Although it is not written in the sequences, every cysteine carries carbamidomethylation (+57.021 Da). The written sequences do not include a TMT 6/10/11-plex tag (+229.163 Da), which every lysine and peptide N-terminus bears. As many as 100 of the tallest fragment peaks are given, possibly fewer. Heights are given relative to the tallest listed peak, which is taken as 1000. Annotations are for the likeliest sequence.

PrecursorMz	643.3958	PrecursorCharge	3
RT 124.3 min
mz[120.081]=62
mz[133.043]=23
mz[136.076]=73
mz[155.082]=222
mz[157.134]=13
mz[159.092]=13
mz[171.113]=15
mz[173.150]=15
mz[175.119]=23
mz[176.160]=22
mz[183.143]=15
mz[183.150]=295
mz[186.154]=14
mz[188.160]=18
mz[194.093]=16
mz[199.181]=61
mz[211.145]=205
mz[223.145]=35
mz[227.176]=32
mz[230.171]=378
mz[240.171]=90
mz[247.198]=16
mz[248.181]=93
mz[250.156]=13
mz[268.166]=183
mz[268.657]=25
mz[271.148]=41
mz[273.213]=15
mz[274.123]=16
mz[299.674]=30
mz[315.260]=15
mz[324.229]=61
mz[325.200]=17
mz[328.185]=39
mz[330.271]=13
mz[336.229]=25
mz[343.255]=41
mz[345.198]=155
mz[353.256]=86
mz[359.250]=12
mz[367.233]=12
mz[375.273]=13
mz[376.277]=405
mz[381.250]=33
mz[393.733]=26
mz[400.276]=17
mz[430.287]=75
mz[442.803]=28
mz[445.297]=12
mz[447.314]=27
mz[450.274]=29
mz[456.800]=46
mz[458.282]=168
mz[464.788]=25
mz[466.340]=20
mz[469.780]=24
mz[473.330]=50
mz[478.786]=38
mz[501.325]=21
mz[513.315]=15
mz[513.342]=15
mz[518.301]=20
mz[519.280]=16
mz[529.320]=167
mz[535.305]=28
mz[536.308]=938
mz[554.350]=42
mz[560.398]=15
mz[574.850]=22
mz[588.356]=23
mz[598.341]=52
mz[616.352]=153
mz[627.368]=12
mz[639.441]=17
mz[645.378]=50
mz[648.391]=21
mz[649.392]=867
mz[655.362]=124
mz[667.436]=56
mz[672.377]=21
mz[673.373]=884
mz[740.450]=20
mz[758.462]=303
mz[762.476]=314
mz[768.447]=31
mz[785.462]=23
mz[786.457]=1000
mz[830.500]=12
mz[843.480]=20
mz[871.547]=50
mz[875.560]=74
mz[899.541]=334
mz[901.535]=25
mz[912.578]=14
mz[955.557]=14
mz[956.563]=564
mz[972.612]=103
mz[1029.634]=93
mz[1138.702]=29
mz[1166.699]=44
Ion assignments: 376.277 [y1+ +K], 536.308 [y2+ +C], 268.657 [y2++], 649.392 [y3+ +L], 325.200 [y3++], 762.476 [y4+ +I], 875.560 [y5+ +L], 972.612 [y6+ +P], 1029.634 [y7+ +G], 345.198 [b1+ +D], 458.282 [b2+ +I], 529.320 [b3+ +A], 616.352 [b4+ +S], 673.373 [b5+ +G], 786.457 [b6+ +L], 899.541 [b7+ +I], 956.563 [b8+ +G], 1166.699 [b10+ +PL], 359.250 [y1-NH3+], 519.280 [y2-NH3+], 598.341 [b4-H2O+], 655.362 [b5-H2O+], 768.447 [b6-H2O+], 430.287 [a2+], 501.325 [a3+], 588.356 [a4+], 645.378 [a5+], 758.462 [a6+], 871.547 [a7+], 1138.702 [a10+], 155.082 [internal GP], 171.113 [internal GL], 183.150 [internal PL-CO], 199.181 [internal LI-CO], 211.145 [internal PL], 227.176 [internal LI], 268.166 [internal IGP], 274.123 [internal LC], 324.229 [internal PLI], 381.250 [internal LIGP], 133.043 [imm(C(cam))], 230.171 [whole tag]
Ranked matches:
* DIASGLIGPLILCK (secure, 99%)
Chemical formula: C82[13C]8H156N18[15N]2O23S; Monoisotopic mass: 1927.1582 Da; Error: +3.8 ppm; Explained intensity: 84%; Cleavages seen: 13 of 13; Source protein: Ceruloplasmin (Cp, Q61147); Residues: 187-200; Species: Mus musculus; Order not fixed by the main ion series: none

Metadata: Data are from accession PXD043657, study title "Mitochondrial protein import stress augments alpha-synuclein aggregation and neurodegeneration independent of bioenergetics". The sample was prepared from Mus musculus. Experimental condition: material: spinal cord, Triton X-100 insoluble fraction; extract: 0.5% Triton X-100 insoluble fraction. For digestion, trypsin was used. Data acquired on Orbitrap Fusion Lumos.